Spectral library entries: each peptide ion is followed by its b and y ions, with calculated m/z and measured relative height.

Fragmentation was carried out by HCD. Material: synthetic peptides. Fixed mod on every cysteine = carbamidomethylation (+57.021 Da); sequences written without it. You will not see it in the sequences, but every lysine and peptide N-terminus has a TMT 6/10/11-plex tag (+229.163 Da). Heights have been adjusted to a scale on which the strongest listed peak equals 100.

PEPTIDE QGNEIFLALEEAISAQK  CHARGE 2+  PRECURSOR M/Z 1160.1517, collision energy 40
BEGIN PEAKS
'358.229','37' b1
'376.276','61' y1
'415.250','13' b2
'504.334','33' y2
'529.293','32' b3
'575.371','28' y3
'658.336','100' b4
'662.403','54' y4
'771.420','63' b5
'775.488','18' y5
'846.525','25' y6
'918.488','71' b6
'975.567','13' y7
'1031.572','43' b7
'1102.609','47' b8
'1104.610','19' y8
'1215.693','16' b9
'1217.694','18' y9
'1288.731','15' y10
'1344.736','9' b10
'1401.815','10' y11
'1473.779','13' b11
'1544.816','7' b12
'1548.883','8' y12
'1744.932','3' b14
END PEAKS

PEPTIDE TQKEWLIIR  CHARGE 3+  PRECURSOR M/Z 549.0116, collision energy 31
BEGIN PEAKS
'175.119','58' y1
'288.203','3' y2
'401.287','3' y3
'408.771','5' b3++
'473.292','36' b4++
'514.371','4' y4
'566.332','24' b5++
'593.879','4' y7++
'622.874','71' b6++
'657.908','16' y8++
'679.416','100' b7++
'700.450','11' y5
'735.958','51' b8++
'829.493','4' y6
END PEAKS

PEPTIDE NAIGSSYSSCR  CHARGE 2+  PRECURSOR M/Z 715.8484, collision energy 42
BEGIN PEAKS
'175.119','59' y1
'335.150','15' y2
'344.213','100' b1
'380.158','2' y6++
'415.250','94' b2
'422.182','10' y3
'509.214','9' y4
'528.334','32' b3
'585.356','17' b4
'672.277','6' y5
'672.388','17' b5
'759.309','3' y6
'759.420','21' b6
'846.341','6' y7
'903.362','21' y8
'922.483','6' b7
'1009.515','4' b8
'1016.447','10' y9
'1087.484','9' y10
'1096.547','1' b9
END PEAKS

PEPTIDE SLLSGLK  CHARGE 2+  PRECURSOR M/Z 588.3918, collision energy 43
BEGIN PEAKS
'317.202','81' b1
'376.276','100' y1
'430.286','92' b2
'489.360','28' y2
'543.370','59' b3
'546.381','39' y3
'630.402','30' b4
'633.413','71' y4
'687.424','33' b5
'746.497','34' y5
'800.508','20' b6
'859.581','18' y6
END PEAKS

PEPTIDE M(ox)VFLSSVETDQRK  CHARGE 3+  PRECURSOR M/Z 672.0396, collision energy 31
BEGIN PEAKS
'330.721','100' y3++
'376.276','13' y1
'377.206','6' b1
'438.759','16' y5++
'476.274','6' b2
'596.330','5' y8++
'623.342','5' b3
'639.846','10' y9++
'660.435','4' y3
'696.388','6' y10++
'736.427','4' b4
'769.922','18' y11++
'819.457','22' y12++
'910.491','6' b6
'1009.559','3' b7
'1104.621','3' y7
'1138.602','5' b8
'1278.685','6' y9
'1354.676','12' b10
END PEAKS

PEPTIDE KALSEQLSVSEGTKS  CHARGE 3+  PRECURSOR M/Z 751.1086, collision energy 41
BEGIN PEAKS
'294.218','15' b1++
'329.736','23' b2++
'386.278','26' b3++
'429.794','25' b4++
'463.308','20' y2
'494.316','78' b5++
'558.345','100' b6++
'564.355','7' y3
'587.428','39' b1
'614.887','23' b7++
'621.377','38' y4
'658.403','8' b8++
'658.465','9' b2
'750.419','16' y5
'771.549','11' b3
'837.452','31' y6
'858.581','9' b4
'936.520','9' y7
'987.624','16' b5
'1023.552','10' y8
'1115.682','9' b6
'1136.636','3' y9
'1228.767','2' b7
END PEAKS

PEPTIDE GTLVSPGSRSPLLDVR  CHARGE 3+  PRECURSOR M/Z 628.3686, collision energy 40
BEGIN PEAKS
'175.119','23' y1
'274.187','100' y2
'287.192','3' b1
'388.239','9' b2
'501.323','18' b3
'542.819','5' b9++
'586.335','2' b10++
'600.392','14' b4
'687.424','12' b5
'691.404','4' b12++
'691.891','4' y13++
'712.435','4' y6
'747.946','2' b13++
'799.467','4' y7
'805.459','22' b14++
'841.498','1' b7
'928.530','2' b8
'1381.800','3' b12
'1382.775','2' y13
END PEAKS

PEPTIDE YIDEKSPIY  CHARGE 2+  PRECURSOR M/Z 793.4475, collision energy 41
BEGIN PEAKS
'295.165','3' y2
'392.218','6' y3
'393.234','70' b1
'506.318','26' b2
'554.326','18' b5++
'597.842','20' b6++
'621.345','100' b3
'646.369','4' b7++
'702.911','6' b8++
'750.387','36' b4
'836.508','16' y5
'965.551','20' y6
'1080.578','12' y7
'1107.645','3' b5
'1193.661','7' y8
'1194.677','6' b6
END PEAKS

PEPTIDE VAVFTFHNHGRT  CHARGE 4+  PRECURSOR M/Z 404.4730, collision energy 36
BEGIN PEAKS
'292.649','2' y5++
'329.239','52' b1
'333.188','9' y3
'361.178','20' y6++
'400.276','100' b2
'434.712','9' y7++
'470.247','18' y4
'485.236','5' y8++
'499.344','30' b3
'558.770','2' y9++
'584.290','40' y5
'646.413','3' b4
'721.349','18' y6
'868.417','7' y7
END PEAKS

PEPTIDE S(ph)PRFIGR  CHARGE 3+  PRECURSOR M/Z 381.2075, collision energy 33
BEGIN PEAKS
'175.119','4' y1
'232.140','4' y2
'324.701','2' y5++
'325.665','4' b3++
'345.224','5' y3
'373.227','100' y6++
'397.169','16' b1
'492.293','12' y4
END PEAKS